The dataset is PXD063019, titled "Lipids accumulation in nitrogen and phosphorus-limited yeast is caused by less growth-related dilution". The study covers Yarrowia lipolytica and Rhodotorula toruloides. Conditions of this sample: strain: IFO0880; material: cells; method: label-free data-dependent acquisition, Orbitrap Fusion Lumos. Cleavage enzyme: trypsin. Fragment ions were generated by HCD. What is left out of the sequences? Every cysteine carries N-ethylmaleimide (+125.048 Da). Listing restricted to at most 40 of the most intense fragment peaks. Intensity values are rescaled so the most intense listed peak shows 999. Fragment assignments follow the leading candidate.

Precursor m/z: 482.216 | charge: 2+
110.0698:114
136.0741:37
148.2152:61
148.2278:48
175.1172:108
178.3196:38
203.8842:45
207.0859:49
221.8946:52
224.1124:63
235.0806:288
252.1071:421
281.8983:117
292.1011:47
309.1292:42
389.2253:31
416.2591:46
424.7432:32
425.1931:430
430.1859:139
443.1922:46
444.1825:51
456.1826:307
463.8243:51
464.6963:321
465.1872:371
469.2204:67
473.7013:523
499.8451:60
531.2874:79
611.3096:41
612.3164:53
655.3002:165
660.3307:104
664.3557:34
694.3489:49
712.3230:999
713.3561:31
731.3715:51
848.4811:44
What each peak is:
110.0698: imm(H)
136.0741: imm(Y)
175.1172: y1+
224.1124: a2+
235.0806: b2-NH3+
252.1071: b2+
292.1011: b3-NH3+
309.1292: b3+
425.1931: y6++
469.2204: y3+
473.7013: precursor-NH3++
655.3002: y4+
712.3230: y5+
Match: NHGWMYR (high, 99%)
PTMs: none; Calculated mass: 962.4181 Da; Intensity explained: 58%; Bonds covered: 5 of 6; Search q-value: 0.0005; Neutral mass: 962.417 Da; Residues whose order the peaks leave open: M5-Y6